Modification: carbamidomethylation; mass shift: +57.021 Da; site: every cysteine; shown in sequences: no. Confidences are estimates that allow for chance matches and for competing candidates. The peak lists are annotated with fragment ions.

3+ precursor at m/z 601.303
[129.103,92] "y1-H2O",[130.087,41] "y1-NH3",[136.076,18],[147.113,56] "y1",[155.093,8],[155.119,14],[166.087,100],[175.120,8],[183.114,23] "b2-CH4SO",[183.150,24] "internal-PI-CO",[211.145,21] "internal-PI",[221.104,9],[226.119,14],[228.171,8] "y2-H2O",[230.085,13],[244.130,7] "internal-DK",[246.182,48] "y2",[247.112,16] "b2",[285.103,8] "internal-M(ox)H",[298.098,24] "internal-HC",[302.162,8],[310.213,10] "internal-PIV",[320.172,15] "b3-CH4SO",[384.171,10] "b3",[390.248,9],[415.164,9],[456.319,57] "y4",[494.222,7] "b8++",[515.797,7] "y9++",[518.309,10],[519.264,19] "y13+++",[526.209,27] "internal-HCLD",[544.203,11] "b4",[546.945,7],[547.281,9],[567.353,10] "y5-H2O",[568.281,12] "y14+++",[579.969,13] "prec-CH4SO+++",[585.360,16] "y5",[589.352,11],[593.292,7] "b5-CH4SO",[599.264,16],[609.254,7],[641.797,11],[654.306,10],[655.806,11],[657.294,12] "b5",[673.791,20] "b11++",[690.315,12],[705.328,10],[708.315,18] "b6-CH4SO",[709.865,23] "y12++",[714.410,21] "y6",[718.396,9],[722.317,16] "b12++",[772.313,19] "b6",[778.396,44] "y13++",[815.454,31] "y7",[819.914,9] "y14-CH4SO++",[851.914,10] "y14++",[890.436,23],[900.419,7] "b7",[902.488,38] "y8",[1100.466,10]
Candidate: VM(ox)HCLDKSTEEPIVK
Reliability: confident
Could also be: none close
Modifications: oxidation on M2; Explained intensity: 70%; Backbone bonds with an ion: 14 of 14; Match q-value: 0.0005; Precursor neutral mass: 1800.887 Da; Order not fixed by the main ion series: none

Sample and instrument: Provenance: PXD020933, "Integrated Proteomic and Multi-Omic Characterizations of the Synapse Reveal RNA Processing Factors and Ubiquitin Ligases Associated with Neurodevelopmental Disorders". The study's record names Homo sapiens and Mus musculus. Recorded for this sample: material: cortex; genotype: wild type; treatment: immunoprecipitation with anti-CUL3; time: adult; extract: immunoprecipitate. Proteolysis was carried out with trypsin. Instrument = Q Exactive; fragmentation = HCD.